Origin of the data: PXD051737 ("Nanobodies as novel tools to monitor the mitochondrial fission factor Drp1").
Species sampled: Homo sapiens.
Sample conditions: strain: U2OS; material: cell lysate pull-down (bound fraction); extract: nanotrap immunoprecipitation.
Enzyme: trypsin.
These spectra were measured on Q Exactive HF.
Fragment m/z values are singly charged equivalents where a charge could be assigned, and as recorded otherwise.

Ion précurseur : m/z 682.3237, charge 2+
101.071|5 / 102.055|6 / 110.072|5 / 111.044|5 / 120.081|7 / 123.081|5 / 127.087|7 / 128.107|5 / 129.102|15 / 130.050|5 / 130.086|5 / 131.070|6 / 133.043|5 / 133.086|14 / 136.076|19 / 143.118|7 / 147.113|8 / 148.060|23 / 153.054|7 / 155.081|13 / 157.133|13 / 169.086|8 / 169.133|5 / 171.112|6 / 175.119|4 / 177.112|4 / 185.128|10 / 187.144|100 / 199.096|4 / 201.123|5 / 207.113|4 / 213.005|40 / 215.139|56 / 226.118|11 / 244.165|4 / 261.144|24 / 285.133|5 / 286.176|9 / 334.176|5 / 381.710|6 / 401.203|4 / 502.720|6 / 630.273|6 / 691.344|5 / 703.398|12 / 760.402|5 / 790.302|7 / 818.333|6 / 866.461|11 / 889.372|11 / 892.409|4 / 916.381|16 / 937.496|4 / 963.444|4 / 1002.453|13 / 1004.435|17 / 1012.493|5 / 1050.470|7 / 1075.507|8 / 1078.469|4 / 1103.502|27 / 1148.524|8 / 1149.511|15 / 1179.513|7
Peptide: TLADAEDKC[Carbamidomethyl]VIE, confident
Matched intensity: 48%; Bond coverage: 7 of 11; Source protein: Poly(A) RNA polymerase, mitochondrial (MTPAP, Q9NVV4); Residues: 404-415; Species: Homo sapiens; Precursor neutral mass: 1362.633 Da; Termini: one end was not made by the enzyme; Order not fixed by the main ion series: T1-L2, E6-C9
Peak identities: 187.144 is a2, 215.139 is b2, 1103.502 is b10, 261.144 is y2, 148.060 is y1, 1004.435 is b9, 1149.511 is y10, 157.133 is internal LA-28, 185.128 is internal LA, 286.176 is b3, 1075.507 is a10, 102.055 is imm. E, 502.720 is b9^2+, 133.043 is imm. C(cam), 130.050 is y1-18, 892.409 is y7, 401.203 is b4, 1078.469 is y9, 963.444 is y8